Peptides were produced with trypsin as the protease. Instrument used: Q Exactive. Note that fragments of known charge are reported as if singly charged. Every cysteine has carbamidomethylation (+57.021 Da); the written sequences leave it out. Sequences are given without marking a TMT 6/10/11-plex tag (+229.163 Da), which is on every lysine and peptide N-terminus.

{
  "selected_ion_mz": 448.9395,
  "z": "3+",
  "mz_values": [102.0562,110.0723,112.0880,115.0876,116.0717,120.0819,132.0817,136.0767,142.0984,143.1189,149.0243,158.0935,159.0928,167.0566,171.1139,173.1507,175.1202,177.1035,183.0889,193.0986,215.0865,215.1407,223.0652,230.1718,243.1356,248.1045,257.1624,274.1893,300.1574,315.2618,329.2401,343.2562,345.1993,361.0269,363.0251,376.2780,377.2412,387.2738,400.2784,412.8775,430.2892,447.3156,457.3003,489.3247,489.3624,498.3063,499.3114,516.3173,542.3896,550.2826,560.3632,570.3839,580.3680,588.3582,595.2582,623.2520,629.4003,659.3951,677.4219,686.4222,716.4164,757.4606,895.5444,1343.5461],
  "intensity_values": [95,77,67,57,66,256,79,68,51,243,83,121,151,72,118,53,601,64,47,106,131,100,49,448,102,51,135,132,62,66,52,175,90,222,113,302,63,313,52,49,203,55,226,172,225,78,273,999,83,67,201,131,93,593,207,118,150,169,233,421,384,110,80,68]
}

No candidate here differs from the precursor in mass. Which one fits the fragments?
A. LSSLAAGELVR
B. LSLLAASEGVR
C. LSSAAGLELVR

C: LSSAAGLELVR.

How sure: 99%
Labelled peaks:
imm E: 102.0562
imm R-17: 112.0880
internal GL-28: 143.1189
y1-17: 158.0935
internal GL: 171.1139
y1: 175.1202
internal LE-28: 215.1407
tag ion: 230.1718
internal LE: 243.1356
y2-17: 257.1624
y2: 274.1893
internal GLE: 300.1574
a1: 315.2618
b1: 343.2562
y3: 387.2738
b2: 430.2892
a3: 489.3247
y4-18: 498.3063
b3-18: 499.3114
y4: 516.3173
a4: 560.3632
b4: 588.3582
y5: 629.4003
b5: 659.3951
y6: 686.4222
b6: 716.4164
y7: 757.4606